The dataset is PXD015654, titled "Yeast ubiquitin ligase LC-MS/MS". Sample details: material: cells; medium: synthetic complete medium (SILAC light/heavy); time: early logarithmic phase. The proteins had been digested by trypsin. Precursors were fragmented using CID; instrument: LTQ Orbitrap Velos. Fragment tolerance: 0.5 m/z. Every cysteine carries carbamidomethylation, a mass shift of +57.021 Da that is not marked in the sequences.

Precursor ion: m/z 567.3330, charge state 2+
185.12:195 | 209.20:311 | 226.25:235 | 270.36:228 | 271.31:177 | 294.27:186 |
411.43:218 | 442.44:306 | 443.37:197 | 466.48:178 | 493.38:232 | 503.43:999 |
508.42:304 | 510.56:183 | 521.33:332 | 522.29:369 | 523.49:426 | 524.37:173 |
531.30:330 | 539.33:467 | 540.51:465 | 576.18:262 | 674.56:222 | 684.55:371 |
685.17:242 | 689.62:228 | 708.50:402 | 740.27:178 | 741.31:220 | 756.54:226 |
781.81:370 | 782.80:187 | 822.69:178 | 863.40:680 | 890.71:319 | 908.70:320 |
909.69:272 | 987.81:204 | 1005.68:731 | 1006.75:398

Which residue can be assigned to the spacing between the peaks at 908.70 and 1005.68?
A difference of 96.98 is observed; it matches proline (P), residue mass 97.05.

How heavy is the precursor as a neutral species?
In daltons, 1132.651, from (m/z − 1.00728) × 2.

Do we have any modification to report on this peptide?
Modifications to report: none.

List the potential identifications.
KPSLAETLFK (very strong)

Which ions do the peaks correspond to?
209.20 is b(2)-NH3, 226.25 is b(2), 294.27 is y(2), 411.43 is y(7)²⁺, 503.43 is y(9)²⁺, 508.42 is y(4), 708.50 is y(6), 908.70 is y(8), 1005.68 is y(9), 1006.75 is y(9) 13C

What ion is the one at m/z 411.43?
m/z 411.43 = y(7)²⁺; the last 7 residues (LAETLFK), charge 2+.

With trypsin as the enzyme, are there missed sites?
No missed sites.

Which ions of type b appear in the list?
b2.